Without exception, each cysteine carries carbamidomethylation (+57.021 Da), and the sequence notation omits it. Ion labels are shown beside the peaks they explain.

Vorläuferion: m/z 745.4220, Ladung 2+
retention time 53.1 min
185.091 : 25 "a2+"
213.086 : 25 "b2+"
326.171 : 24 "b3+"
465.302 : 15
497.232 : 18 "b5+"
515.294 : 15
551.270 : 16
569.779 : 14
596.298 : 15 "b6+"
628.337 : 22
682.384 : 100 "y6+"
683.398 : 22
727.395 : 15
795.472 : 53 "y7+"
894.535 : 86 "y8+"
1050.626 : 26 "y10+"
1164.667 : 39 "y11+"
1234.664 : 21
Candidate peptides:
1. DPLNGVVLPPALER, probability 99%
Modifications: none
Elemental formula: C67H112N18O20
Calculated mass: 1488.8300 Da
Explained intensity: 75%
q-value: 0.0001
Protein: ATPase family AAA domain-containing protein 3 (atad-3, Q20748)
Protein positions: 310-323
Protein's organism: Caenorhabditis elegans
Neutral mass: 1488.829 Da

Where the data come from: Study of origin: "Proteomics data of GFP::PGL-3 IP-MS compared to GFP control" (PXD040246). The sample comes from Caenorhabditis elegans. Conditions of this sample: material: embryos; treatment: heat stress (26 °C); extract: GFP-Trap immunoprecipitation. The digest was prepared with trypsin. Which instrument and fragmentation? Orbitrap Exploris 480 and HCD.